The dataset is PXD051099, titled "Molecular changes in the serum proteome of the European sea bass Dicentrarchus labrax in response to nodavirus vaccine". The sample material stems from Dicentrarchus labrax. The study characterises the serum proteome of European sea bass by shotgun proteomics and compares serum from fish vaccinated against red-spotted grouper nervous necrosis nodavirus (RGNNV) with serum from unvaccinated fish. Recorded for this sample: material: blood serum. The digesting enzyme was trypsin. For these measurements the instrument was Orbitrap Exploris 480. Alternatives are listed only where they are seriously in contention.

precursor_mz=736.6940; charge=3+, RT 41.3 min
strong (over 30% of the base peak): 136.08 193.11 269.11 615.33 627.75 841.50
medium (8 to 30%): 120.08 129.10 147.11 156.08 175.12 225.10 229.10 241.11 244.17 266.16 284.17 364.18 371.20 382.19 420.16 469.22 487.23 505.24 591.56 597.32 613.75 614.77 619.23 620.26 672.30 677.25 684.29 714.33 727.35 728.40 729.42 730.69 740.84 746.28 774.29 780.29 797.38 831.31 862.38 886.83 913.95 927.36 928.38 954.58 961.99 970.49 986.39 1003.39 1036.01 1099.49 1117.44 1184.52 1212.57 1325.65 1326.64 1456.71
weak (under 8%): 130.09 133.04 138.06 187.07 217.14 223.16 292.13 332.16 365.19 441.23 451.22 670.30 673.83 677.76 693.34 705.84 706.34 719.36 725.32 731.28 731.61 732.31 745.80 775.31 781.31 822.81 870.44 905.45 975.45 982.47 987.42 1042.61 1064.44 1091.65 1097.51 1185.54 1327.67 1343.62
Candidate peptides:
- HMISGSC[+57.0215]TENHILIPFSHK, 0.99
Calculated monoisotopic mass: 2207.0616 Da
Mass error: -0.6 ppm
From protein: Vitellogenin domain-containing protein (apobb.1, A0A8C4GX89)
Species: Dicentrarchus labrax
Matched peaks:
120.08	imm. F
129.10	y1-H2O+
130.09	y1-NH3+
133.04	imm. C(cam)
147.11	y1+
225.10	internal SH
241.11	a2+
266.16	y2-H2O+
269.11	b2+
284.17	y2+
332.16	internal MIS
364.18	b3-H2O+
365.19	internal NHI
371.20	y3+
382.19	b3+
441.23	a4+
451.22	b4-H2O+
469.22	b4+
597.32	y5-H2O+
615.33	y5+
627.75	b11++
684.29	b12++
728.40	y6+
730.69	parent-H2O+++
740.84	b13++
797.38	b14++
841.50	y7+
870.44	y15++
913.95	y16++
954.58	y8+
970.49	y17++
1036.01	y18++
1117.44	b10+